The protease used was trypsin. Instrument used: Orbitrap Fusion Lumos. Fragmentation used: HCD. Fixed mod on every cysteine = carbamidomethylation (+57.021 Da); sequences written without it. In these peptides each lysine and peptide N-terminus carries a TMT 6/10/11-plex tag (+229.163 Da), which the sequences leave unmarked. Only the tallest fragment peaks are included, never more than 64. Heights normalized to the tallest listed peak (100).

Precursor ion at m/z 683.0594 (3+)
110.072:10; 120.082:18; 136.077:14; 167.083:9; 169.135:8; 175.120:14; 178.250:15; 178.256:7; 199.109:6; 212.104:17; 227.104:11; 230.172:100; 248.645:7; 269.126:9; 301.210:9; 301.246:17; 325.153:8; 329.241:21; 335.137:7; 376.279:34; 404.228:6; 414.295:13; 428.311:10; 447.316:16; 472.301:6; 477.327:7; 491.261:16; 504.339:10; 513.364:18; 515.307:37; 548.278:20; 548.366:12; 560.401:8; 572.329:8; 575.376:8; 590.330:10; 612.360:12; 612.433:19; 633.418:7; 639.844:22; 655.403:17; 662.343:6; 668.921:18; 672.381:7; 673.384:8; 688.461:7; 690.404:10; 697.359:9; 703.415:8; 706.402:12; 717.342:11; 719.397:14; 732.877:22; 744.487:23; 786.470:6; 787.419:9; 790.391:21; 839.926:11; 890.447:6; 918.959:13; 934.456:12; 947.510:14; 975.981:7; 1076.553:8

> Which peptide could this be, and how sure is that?
VGEGFLDEQVPVATK [0.99]

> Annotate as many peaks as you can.
ion	m/z
y1	376.279
y2	477.327
y3	548.366
y5	744.487
b1	329.241
b3	515.307
b4	572.329
b5	719.397
b7	947.510
b8	1076.553
a1	301.246
immonium F	120.082
whole tag	230.172